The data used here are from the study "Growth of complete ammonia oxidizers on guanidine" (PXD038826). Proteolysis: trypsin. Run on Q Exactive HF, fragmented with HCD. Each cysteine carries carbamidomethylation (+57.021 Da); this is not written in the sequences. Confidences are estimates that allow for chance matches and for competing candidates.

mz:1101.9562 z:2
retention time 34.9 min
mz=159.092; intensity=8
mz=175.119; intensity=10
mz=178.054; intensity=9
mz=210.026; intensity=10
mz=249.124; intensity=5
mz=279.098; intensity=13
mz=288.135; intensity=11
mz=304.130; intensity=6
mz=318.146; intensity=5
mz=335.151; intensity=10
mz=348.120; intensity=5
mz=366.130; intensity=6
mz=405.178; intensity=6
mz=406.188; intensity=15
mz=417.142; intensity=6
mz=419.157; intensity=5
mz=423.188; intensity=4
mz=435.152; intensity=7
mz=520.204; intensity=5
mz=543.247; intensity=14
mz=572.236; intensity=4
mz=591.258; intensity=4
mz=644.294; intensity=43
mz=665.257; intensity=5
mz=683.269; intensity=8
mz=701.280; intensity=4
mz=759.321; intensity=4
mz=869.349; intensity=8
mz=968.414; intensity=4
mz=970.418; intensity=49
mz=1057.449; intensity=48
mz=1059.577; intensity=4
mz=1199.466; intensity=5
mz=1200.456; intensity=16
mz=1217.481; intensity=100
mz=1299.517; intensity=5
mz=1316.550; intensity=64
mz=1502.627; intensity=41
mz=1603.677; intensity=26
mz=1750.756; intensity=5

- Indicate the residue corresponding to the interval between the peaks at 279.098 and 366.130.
  A difference of 87.032 is observed; it matches serine (S), residue mass 87.032.

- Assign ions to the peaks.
  159.092 is imm W | 175.119 is y1 | 249.124 is int(FT) | 279.098 is b2 | 288.135 is int(TW) | 335.151 is y2 | 348.120 is b3-H2O | 366.130 is b3 | 406.188 is y3 | 423.188 is int(SSFT) | 435.152 is b4-H2O | 543.247 is y4 | 644.294 is y5 | 683.269 is b6-H2O | 701.280 is b6 | 759.321 is y6 | 869.349 is b7-H2O | 968.414 is b8-H2O | 970.418 is y8 | 1057.449 is y9 | 1199.466 is y10-H2O | 1200.456 is y10-NH3 | 1217.481 is y10 | 1299.517 is y11-NH3 | 1316.550 is y11 | 1502.627 is y12 | 1603.677 is y13 | 1750.756 is y14

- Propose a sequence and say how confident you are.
  YDSSFTWVCSPNDTHACR
Probability correct: 99%

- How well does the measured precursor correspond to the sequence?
  Calculated m/z 1101.9520 implies an error of +3.8 ppm.